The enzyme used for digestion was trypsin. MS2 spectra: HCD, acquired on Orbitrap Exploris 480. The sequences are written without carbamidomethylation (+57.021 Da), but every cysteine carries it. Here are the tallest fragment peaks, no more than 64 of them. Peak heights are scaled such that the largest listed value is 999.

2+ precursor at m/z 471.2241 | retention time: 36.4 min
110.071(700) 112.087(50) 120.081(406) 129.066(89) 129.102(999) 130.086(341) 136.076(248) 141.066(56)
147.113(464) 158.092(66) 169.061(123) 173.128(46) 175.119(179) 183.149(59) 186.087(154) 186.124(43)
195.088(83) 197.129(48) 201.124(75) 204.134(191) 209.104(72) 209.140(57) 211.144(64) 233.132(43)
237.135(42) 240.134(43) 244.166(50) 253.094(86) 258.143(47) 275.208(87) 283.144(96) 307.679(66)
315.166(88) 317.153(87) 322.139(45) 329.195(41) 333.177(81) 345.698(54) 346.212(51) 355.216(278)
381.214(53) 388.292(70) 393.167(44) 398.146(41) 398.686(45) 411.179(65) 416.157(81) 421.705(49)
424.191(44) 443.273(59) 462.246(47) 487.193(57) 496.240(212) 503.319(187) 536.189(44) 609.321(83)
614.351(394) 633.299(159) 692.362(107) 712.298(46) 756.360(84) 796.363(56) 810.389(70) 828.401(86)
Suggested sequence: GQM(+15.99)LYEGK, almost certain, 98%
Formula: C40H64N10O14S | Calculated mass: 940.4324 Da | Explained intensity: 41% | Bonds covered: 6 of 7 | Precursor neutral mass: 940.434 Da | Residues the ladder does not order: G1-Q2
Peak assignments: 129.102 y1-H2O, 130.086 y1-NH3, 136.076 immonium Y, 147.113 y1, 158.092 a2, 169.061 b2-NH3, 186.087 b2, 186.124 y2-H2O, 204.134 y2, 315.166 y3-H2O, 333.177 y3, 424.191 int. M(+15.99)LY, 496.240 y4, 609.321 y5, 692.362 y6-CH4SO, 756.360 y6